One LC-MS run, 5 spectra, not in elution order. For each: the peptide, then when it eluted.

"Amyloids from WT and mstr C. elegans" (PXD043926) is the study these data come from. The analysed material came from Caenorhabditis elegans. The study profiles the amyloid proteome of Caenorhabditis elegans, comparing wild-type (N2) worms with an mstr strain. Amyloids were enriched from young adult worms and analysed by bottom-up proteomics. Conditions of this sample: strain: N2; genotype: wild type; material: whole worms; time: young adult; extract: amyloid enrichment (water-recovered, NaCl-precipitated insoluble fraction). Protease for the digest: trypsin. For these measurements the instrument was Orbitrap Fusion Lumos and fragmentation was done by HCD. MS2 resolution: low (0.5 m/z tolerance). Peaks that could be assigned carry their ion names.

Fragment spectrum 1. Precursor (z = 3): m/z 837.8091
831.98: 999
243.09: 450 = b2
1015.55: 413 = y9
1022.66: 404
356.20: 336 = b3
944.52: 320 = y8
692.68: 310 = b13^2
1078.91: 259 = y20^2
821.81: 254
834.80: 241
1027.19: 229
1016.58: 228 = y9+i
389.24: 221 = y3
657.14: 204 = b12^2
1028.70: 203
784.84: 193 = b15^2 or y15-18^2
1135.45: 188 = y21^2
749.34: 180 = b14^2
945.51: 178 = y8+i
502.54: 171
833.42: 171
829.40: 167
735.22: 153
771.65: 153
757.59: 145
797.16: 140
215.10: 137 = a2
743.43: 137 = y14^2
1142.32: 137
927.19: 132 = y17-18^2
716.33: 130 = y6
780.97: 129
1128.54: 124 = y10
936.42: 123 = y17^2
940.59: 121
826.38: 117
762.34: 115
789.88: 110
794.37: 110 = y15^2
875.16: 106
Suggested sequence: ELIIGDRQTGKTAIAIDTIINQK [0.99]
RT (min): 30.0

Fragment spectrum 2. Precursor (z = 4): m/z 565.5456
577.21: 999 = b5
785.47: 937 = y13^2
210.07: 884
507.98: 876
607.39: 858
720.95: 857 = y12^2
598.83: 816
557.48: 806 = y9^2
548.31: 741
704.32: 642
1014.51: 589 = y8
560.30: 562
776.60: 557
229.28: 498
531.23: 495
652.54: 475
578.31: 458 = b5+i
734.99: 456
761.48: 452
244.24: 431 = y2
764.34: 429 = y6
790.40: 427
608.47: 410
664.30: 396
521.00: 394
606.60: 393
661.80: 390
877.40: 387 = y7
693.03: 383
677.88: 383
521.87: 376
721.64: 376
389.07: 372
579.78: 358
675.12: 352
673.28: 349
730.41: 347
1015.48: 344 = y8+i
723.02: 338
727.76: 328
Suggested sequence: NKYGNIEDLVVHLNFVC(cam)PK [0.99]
RT (min): 35.9

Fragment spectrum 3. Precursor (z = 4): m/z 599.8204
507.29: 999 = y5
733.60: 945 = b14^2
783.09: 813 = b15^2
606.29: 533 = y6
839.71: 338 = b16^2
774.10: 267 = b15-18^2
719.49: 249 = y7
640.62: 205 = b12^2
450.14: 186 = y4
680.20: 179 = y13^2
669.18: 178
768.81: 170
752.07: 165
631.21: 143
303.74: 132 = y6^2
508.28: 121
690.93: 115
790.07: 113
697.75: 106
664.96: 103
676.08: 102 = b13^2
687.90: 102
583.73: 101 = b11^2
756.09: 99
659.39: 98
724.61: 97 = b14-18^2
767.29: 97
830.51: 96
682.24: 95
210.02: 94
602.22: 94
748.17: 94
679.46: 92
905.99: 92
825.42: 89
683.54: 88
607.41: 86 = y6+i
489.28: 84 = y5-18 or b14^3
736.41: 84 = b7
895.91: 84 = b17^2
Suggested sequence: ALHDAEVKSSQIADVLLVGGMSR [0.99]
RT (min): 31.2

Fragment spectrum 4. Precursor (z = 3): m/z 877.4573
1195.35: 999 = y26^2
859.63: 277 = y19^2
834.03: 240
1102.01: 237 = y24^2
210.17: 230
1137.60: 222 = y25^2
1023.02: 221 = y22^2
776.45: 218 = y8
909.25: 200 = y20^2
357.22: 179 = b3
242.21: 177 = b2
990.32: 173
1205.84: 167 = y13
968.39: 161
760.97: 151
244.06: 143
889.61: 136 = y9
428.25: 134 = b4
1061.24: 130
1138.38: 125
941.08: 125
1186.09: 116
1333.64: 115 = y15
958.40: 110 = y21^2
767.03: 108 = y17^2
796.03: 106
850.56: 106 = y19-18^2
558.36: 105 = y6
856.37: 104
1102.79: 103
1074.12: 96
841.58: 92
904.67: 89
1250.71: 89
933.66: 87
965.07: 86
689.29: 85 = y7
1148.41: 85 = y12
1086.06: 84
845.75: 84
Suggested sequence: IQDAGTEVVNAKAGAGSATLSMALAGAR [0.99]
RT (min): 28.4

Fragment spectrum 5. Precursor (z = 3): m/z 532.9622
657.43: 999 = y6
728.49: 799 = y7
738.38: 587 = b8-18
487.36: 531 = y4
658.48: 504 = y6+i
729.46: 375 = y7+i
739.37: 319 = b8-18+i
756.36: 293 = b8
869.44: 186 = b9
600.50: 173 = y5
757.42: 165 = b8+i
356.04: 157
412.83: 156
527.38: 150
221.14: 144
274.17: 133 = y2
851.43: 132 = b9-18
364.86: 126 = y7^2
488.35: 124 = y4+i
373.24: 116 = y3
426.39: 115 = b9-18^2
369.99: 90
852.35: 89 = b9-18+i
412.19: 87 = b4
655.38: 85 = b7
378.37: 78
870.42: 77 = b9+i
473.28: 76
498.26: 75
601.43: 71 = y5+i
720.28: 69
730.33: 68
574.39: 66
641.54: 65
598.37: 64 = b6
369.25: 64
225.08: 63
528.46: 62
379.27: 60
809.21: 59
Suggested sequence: (pyro)-QATKDAGTIAGLNVVR [0.99]
RT (min): 27.7